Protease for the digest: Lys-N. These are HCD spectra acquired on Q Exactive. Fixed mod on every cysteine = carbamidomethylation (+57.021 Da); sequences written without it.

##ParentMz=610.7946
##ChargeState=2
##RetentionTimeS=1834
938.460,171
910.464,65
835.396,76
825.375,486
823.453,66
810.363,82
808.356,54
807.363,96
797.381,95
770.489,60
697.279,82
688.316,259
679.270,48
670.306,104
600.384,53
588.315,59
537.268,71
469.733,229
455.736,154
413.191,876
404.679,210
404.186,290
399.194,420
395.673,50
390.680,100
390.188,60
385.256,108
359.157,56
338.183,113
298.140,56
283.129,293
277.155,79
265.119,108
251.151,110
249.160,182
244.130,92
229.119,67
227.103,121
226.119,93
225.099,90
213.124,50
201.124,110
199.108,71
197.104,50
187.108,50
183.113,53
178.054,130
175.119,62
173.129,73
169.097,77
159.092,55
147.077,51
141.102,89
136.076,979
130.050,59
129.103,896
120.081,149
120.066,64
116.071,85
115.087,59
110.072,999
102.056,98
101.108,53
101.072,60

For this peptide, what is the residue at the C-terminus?
Threonine, symbol T.

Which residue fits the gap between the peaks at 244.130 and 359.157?
They sit 115.027 apart, and that matches aspartate (D) (residue mass 115.027).

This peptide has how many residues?
Number of residues: 10.

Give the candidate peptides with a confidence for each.
KDDELSHLYT
P(correct): 0.99
Alternatives: none found

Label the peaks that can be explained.
immonium H	110.072
immonium Y	136.076
b7^2	413.191
b7	825.375
y2	283.129
b7-18^2	404.186
b6	688.316
b8^2	469.733
b7-17^2	404.679
internal LY-28	249.160
b8	938.460
b2-17	227.103
internal LSH	338.183
internal LS	201.124
internal HL	251.151
y2-18	265.119
b6-18	670.306
y1-18	102.056
b7-18	807.363
a7	797.381
b2-18	226.119
b2	244.130
internal SH	225.099
internal LY	277.155
internal LS-28	173.129
a8	910.464
y1	120.066
b3	359.157
b7-17	808.356
internal LS-18	183.113
a1	101.108
internal SH-28	197.104

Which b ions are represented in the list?
b2, b3, b6, b7 and b8.

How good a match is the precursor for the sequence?
We calculate m/z 610.7933, so the error is +2.1 ppm.

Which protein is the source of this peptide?
Calreticulin (BOX15_Mlig004264g3, A0A267FN87), residues 163 to 172 (other genes whose proteins hold it: 3).